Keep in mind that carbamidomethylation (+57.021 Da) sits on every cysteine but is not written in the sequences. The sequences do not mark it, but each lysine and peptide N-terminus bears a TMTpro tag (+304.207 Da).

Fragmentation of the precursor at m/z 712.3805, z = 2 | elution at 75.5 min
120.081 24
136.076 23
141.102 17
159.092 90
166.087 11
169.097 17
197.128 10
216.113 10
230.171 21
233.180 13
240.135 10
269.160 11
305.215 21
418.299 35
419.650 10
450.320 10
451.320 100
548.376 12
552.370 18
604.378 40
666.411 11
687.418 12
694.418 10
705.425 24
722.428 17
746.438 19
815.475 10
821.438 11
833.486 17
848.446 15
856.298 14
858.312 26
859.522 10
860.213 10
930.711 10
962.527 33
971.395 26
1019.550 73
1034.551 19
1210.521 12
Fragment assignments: 159.092: imm W, 1019.550: b6, 604.378: b2, 418.299: b1, 962.527: b5, 705.425: b3, 120.081: imm F, 305.215: tag ion, 169.097: int(PA), 141.102: int(PA-CO), 833.486: b4, 687.418: b3-H2O, 166.087: y1, 815.475: b4-H2O, 240.135: int(PAA)
Candidate: LWTQEGPAAF
Conf.: high
Next best: none
Mods: only the fixed ones
Elemental formula: C61[13C]7H99N13[15N]2O18
Error: -0.3 ppm
Bonds covered: 7 of 9
Protein's organism: Mus musculus
Observed mass: 1422.746 Da
Specificity: one end was not made by the enzyme

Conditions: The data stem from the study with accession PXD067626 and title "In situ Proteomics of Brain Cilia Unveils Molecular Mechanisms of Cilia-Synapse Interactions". The sample is from Mus musculus. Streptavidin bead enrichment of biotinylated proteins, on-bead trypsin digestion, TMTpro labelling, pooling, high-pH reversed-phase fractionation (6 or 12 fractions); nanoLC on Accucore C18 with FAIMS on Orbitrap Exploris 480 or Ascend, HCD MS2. Conditions of this sample: extract: streptavidin-enriched biotinylated proteins; fraction: fraction 7. Protease used: trypsin. Fragmentation used: HCD.